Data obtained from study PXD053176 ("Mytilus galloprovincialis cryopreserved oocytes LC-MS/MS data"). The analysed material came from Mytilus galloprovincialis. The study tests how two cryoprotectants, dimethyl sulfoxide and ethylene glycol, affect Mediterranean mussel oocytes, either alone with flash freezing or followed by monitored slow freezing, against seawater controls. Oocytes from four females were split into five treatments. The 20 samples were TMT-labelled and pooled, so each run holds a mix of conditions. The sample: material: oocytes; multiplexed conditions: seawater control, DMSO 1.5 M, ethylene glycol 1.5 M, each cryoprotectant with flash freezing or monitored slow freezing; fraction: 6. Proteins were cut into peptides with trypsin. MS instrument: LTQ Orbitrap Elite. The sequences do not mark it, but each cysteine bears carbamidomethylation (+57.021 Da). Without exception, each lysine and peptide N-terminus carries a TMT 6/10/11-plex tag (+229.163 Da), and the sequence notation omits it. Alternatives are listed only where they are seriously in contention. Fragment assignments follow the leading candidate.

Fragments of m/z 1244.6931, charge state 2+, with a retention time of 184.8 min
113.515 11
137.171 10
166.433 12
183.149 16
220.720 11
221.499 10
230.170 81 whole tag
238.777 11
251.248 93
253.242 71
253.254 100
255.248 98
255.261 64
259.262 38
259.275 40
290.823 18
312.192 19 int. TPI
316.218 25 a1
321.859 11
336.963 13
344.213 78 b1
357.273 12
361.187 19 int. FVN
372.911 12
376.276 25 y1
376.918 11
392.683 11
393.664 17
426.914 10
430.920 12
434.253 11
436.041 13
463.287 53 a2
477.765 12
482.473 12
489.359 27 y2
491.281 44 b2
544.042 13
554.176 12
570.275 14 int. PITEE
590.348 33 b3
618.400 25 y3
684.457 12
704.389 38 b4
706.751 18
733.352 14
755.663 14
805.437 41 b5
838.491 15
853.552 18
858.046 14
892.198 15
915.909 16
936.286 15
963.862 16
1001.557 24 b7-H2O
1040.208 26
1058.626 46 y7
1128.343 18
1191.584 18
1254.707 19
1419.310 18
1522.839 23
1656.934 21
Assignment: NFVNTLTFYTPITEELK (0.99)
Mods: only the fixed ones
Bonds covered: 9 of 16
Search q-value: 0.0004
Protein match: VWFD domain-containing protein (MGAL_10B075027, A0A8B6DL53)
Observed mass: 2487.372 Da
Stretches of unproven order: L6-T10, P11-E14